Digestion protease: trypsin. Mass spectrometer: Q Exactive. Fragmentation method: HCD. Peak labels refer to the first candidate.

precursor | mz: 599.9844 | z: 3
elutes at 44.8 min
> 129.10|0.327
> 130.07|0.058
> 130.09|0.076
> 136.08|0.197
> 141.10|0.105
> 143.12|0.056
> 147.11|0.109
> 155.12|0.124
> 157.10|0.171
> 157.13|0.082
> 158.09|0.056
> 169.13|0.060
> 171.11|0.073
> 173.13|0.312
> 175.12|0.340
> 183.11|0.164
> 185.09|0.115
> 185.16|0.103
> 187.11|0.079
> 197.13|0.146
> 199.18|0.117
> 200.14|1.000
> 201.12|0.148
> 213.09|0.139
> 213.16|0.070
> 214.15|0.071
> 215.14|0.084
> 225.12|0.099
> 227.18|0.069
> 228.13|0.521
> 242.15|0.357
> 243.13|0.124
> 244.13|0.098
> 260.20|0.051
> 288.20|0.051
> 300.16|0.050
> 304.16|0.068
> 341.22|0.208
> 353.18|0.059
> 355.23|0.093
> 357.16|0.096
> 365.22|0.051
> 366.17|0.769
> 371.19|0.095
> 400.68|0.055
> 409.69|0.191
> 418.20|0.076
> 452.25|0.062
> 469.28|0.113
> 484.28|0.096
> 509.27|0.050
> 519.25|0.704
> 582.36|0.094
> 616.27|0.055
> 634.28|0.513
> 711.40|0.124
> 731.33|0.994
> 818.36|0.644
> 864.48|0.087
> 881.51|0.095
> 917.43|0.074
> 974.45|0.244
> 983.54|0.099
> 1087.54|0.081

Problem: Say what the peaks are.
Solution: int(GV-28) (129.10), int(LG-28) (143.12), int(GV) (157.10), y1-17 (158.09), int(LG) (171.11), y1 (175.12), int(SP) (185.09), int(VS) (187.11), int(IL-28) (199.18), a2 (200.14), int(PD) (213.09), int(LQ-28) (214.15), int(IE-28) (215.14), int(IE-18) (225.12), int(IL) (227.18), b2 (228.13), int(LQ) (242.15), int(IE) (243.13), int(GVS) (244.13), int(ELG) (300.16), y2 (304.16), b3 (341.22), int(QIE-18) (353.18), int(ILQ) (355.23), y6-18^2+ (357.16), y6^2+ (366.17), int(QIE) (371.19), y7-18^2+ (400.68), y7^2+ (409.69), y3 (418.20), b4-17 (452.25), b4 (469.28), int(LQIE) (484.28), y4 (519.25), b5 (582.36), y5-18 (616.27), y5 (634.28), b6 (711.40), y6 (731.33), y7 (818.36), b8-17 (864.48), b8 (881.51), y8 (917.43), y9 (974.45), y10 (1087.54)

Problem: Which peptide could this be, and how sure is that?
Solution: NILQIELGVSPDTNER (high, 99%)